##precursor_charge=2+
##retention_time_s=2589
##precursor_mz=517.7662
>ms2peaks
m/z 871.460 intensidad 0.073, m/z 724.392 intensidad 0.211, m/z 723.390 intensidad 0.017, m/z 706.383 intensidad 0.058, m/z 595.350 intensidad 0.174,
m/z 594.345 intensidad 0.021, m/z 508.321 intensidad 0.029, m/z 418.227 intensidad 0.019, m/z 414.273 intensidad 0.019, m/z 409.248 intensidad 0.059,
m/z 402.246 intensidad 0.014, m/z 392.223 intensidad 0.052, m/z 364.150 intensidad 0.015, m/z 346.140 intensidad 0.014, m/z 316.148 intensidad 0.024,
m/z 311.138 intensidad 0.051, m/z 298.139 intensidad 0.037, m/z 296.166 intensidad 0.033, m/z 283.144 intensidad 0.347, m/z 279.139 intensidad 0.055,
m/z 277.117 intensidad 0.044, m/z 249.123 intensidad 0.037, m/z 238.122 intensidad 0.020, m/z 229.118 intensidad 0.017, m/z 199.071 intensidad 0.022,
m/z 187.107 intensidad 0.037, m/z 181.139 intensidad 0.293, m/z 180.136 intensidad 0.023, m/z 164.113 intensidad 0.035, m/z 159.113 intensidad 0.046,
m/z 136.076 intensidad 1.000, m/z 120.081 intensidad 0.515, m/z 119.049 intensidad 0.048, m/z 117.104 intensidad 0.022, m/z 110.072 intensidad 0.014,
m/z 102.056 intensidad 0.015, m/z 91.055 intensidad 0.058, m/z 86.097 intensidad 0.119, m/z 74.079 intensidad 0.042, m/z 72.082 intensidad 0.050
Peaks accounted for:
181.139,y_1
296.166,y_2
409.248,y_3
508.321,y_4
595.350,y_5
724.392,y_6
871.460,y_7
311.138,b_2
164.113,y_1-NH3
279.139,y_2-NH3
392.223,y_3-NH3
706.383,y_6-H2O
283.144,a_2
159.113,int(SV-CO)
187.107,int(SV)
229.118,int(LD)
249.123,int(FE-CO)
277.117,int(FE)
298.139,int(ESV-H2O)
316.148,int(ESV)
346.140,int(FES-H2O)
364.150,int(FES)
72.082,immonium V
86.097,immonium L/I
102.056,immonium E
120.081,immonium F
136.076,immonium Y
Candidate peptides:
* YFESVLDR[Label:13C(6)] 99%
PTMs: a heavy SILAC label on R8
Elemental formula: C41[13C]6H69N11O15
Monoisotopic mass: 1033.5176 Da
Matched intensity: 91%
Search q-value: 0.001
From protein: Dermatopontin (DPT, Q07507)
Protein positions: 119-126
Measured neutral mass: 1033.518 Da
Residues the ladder does not order: none

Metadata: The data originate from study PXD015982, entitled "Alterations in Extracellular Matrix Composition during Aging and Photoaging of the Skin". Organism(s): Homo sapiens. Sample conditions: material: skin, hip; extract: cellular fraction (NaCl/CHAPS). The sample was digested using trypsin. Tandem mass spectra were obtained on LTQ Orbitrap Velos.